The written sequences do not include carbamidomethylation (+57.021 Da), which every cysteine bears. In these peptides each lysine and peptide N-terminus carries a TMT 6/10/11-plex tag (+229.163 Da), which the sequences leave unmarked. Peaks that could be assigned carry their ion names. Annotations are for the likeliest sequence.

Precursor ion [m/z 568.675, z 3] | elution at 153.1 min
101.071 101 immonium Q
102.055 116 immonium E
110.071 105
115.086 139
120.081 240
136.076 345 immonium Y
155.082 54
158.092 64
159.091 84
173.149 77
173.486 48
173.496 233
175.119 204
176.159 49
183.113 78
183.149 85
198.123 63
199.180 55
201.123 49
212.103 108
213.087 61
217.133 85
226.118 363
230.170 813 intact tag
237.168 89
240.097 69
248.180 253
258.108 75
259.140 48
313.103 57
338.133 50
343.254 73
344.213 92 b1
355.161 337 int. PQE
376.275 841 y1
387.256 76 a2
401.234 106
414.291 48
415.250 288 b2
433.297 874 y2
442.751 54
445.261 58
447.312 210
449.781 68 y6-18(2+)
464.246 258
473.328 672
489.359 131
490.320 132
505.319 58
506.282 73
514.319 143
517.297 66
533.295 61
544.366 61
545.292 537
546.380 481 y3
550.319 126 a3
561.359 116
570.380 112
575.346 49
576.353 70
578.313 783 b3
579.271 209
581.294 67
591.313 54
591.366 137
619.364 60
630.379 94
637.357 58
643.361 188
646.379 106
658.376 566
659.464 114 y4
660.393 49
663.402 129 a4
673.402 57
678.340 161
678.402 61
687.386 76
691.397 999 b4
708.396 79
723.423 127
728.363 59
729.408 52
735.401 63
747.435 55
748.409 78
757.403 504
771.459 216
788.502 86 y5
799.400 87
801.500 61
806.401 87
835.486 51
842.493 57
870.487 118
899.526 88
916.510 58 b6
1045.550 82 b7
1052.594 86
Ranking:
- NAYLPQELLGK, 0.99
Mods: only the fixed ones
Explained intensity: 41%
Cleavages seen: 9 of 10
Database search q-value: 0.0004
Stretches of unproven order: P5-Q6
Likely interfering peptide: WELLQQVDTSTR (3+, m/z 568.98): 175.12 [y1], 464.25 [y4], 545.29 [b2], 579.27 [y5], 658.38 [b3], 678.34 [y6], 771.46 [b4], 806.40 [y7]

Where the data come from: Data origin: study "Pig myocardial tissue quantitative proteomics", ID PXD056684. Material from Sus scrofa domesticus was analysed. Myocardial proteins were digested with trypsin on 30K filters and labelled with TMT10plex. Peptides were separated on a 50 cm C18 nano-column with a 300 min gradient and analysed on an Orbitrap Fusion by DDA with HCD fragmentation. The sample: strain: Large White; material: myocardial tissue. Protein cleavage by trypsin. Fragmentation by HCD; spectra measured on Orbitrap Fusion.